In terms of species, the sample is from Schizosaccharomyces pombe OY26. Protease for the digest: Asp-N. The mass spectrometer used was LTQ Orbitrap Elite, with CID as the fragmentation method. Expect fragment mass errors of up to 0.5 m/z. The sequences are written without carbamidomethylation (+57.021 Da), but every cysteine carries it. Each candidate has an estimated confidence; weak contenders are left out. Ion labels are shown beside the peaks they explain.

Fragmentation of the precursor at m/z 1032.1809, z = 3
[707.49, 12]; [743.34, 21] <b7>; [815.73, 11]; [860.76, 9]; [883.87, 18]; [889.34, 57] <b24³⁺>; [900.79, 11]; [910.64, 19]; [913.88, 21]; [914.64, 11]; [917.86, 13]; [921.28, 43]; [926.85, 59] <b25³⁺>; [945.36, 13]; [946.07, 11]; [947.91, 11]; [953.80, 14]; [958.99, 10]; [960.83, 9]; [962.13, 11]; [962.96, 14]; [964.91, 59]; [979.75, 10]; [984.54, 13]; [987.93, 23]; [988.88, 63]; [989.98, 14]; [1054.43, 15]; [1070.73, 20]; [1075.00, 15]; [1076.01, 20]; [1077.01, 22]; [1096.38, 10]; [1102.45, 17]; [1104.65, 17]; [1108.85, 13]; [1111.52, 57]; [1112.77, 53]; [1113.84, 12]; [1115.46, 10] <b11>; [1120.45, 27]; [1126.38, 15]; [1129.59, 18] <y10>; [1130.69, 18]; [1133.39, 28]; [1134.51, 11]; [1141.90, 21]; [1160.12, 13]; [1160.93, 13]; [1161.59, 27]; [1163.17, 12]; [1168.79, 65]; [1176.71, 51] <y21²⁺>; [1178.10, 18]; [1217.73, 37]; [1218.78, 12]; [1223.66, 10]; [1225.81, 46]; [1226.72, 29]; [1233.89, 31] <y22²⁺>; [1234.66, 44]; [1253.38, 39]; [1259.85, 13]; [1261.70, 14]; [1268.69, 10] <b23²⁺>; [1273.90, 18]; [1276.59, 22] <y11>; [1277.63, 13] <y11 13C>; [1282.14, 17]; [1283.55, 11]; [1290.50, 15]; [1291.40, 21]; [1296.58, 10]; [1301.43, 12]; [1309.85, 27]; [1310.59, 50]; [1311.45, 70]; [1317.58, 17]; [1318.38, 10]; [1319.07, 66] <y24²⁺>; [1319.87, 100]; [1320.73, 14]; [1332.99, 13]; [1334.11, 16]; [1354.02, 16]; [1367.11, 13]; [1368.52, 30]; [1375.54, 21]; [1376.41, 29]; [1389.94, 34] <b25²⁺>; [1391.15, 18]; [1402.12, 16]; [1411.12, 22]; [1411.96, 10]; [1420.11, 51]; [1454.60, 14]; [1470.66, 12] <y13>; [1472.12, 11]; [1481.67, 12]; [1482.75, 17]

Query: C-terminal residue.
That is asparagine (N).

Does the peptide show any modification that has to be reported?
Yes, this peptide has acetylation on the N-terminus.

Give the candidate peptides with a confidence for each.
(+42.01)-SKSIGIDLGTTYSCVGHFSNNRVEIIAN
Posterior probability: 99%

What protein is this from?
Probable heat shock protein ssa1 (ssa1, Q10265), residues 2 to 29 (other genes whose proteins hold it: 1).

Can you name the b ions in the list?
b7, b11, b23, b24 and b25.